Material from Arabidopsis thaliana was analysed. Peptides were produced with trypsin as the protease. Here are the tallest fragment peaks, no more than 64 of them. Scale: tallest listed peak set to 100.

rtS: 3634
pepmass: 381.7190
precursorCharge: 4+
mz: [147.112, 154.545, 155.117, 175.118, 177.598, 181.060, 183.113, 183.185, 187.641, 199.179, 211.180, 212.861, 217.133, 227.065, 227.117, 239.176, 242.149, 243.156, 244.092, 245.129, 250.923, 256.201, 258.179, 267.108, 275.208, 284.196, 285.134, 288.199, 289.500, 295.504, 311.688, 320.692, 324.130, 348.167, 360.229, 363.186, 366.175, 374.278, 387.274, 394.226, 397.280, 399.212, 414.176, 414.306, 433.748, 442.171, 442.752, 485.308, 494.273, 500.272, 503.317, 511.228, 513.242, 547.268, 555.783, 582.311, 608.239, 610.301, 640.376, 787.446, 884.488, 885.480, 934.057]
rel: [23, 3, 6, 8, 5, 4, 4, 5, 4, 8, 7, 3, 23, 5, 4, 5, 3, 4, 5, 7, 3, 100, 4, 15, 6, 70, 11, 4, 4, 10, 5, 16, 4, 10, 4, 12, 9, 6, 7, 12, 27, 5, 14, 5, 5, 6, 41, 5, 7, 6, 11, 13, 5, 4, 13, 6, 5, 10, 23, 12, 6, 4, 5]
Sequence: [Carbamidomethyl]-LLLQDPFHEVKK
Probability correct: 70%
Could also be: none close
Neutral mass: 1522.847 Da
What each peak is: {"y1": 147.112, "y2": 275.208, "y3": 374.278, "y3²⁺": 187.641, "y4": 503.317, "y5²⁺": 320.692, "y6": 787.446, "y6²⁺": 394.226, "y7²⁺": 442.752, "y7³⁺": 295.504, "b2": 284.196, "b3": 397.280, "b7": 884.488, "y2-NH3": 258.179, "y4-H2O": 485.308, "y4-H2O²⁺": 243.156, "y5-H2O²⁺": 311.688, "y7-H2O²⁺": 433.748, "y9-NH3²⁺": 555.783, "a2": 256.201, "int. PF-CO": 217.133, "int. LQ": 242.149, "int. QD": 244.092, "int. PF": 245.129, "int. HE": 267.108, "int. FH": 285.134, "int. HEV-H2O": 348.167, "int. HEV": 366.175, "int. FHE": 414.176, "int. HEVK": 494.273, "int. PFHE": 511.228, "int. FHEV": 513.242, "int. PFHEV": 610.301}